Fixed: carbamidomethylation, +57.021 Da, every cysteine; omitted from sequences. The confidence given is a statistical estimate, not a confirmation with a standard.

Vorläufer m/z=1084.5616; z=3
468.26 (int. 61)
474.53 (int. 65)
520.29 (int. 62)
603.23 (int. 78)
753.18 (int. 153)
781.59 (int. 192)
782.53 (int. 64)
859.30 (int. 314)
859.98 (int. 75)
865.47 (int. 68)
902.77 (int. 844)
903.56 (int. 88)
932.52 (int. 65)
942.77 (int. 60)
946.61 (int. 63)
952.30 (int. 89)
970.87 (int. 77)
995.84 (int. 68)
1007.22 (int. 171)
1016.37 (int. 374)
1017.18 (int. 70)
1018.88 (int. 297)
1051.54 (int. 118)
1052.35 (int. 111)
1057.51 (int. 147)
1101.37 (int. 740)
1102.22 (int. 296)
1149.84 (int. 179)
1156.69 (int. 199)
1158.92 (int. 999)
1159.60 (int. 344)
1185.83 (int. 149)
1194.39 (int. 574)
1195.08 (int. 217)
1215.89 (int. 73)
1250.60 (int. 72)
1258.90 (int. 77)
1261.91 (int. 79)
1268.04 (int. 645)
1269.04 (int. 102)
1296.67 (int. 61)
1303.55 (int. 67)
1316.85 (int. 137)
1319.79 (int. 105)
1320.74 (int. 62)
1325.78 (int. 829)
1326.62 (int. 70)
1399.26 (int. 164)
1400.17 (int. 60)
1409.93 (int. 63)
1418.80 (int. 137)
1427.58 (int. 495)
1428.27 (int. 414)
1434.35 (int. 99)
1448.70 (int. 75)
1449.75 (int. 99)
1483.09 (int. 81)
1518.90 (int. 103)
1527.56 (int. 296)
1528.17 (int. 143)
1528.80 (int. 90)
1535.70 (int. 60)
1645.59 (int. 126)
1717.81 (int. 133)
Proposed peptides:
1. VVAEGFDFAN(deam)GINISPDGKYVYIAELLAHK [0.85]
2. VVAEGFDFANGIN(deam)ISPDGKYVYIAELLAHK [0.05]
Same sequence; the site is what is uncertain.
Mods: deamidation on N10; Elemental formula: C151H227N35O45; Error: +2.4 ppm; Matched intensity: 59%; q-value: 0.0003; Protein's organism: Homo sapiens
What each peak is for the leading candidate: 468.26 y4; 603.23 b6; 753.18 y13++; 781.59 y7; 782.53 y7 isotope; 859.30 y15++; 865.47 b8; 902.77 y16++; 1007.22 y18-H2O++; 1016.37 y18++; 1018.88 y28+++; 1051.54 b10; 1057.51 y9; 1101.37 y20++; 1149.84 y21-H2O++; 1156.69 y10; 1158.92 y21++; 1194.39 y22++; 1258.90 y23-H2O++; 1268.04 y23++; 1319.79 y11; 1320.74 y11 isotope; 1427.58 y26++; 1448.70 b14; 1527.56 y28++; 1535.70 b15

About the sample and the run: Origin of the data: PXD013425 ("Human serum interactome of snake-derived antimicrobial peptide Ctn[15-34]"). Species sampled: Homo sapiens. The proteins had been digested by trypsin. The mass spectrometer used was LTQ Orbitrap Velos, with CID as the fragmentation method. Fragments were measured at unit resolution, so match them within 0.5 m/z.